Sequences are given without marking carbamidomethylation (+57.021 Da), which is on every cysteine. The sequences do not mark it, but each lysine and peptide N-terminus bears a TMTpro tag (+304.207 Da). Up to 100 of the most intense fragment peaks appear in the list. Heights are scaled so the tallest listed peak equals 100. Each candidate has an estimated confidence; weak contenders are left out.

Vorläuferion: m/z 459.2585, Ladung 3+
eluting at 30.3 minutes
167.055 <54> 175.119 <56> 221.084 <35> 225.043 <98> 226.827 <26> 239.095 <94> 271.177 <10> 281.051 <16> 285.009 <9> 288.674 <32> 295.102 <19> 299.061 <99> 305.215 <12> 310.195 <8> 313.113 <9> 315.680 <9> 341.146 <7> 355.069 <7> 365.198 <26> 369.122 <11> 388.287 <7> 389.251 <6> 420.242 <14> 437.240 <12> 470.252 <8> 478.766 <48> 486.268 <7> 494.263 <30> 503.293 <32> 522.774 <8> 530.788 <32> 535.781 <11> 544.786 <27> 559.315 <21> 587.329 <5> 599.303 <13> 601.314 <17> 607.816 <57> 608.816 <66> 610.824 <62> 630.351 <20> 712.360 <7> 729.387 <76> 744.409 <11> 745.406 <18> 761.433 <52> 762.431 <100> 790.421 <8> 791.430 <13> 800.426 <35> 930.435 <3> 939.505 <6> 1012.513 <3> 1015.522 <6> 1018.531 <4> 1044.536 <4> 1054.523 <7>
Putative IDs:
* DRAPENTLR (0.99)
Formula: C51[13C]7H99N17[15N]2O19
Error: -0.3 ppm
Share of listed intensity explained: 34%
Bond coverage: 7 of 8
Species: Bdellovibrio bacteriovorus
Order not fixed by the main ion series: P4-E5
Annotated peaks: y1+ (175.119), y2-NH3+ (271.177), b2++ (288.674), whole tag (305.215), b3-NH3++ (315.680), int. PEN (341.146), y6++ (365.198), y3+ (389.251), b1+ (420.242), b5++ (437.240), y8-NH3++ (470.252), y8++ (478.766), y4-NH3+ (486.268), b6++ (494.263), y4+ (503.293), b7-H2O++ (535.781), b7++ (544.786), b2-NH3+ (559.315), b3-NH3+ (630.351), y6-NH3+ (712.360), y6+ (729.387), y7+ (800.426), y8-NH3+ (939.505)

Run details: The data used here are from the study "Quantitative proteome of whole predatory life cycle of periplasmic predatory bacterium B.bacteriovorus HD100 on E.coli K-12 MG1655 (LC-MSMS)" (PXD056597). The sample comes from Bdellovibrio bacteriovorus HD100. Sample details: strain: HD100 and K-12 MG1655; material: cell pellet; genotype: wild type; medium: Ca/HEPES buffer. The peptides result from digestion with trypsin. MS used: Orbitrap Fusion Lumos.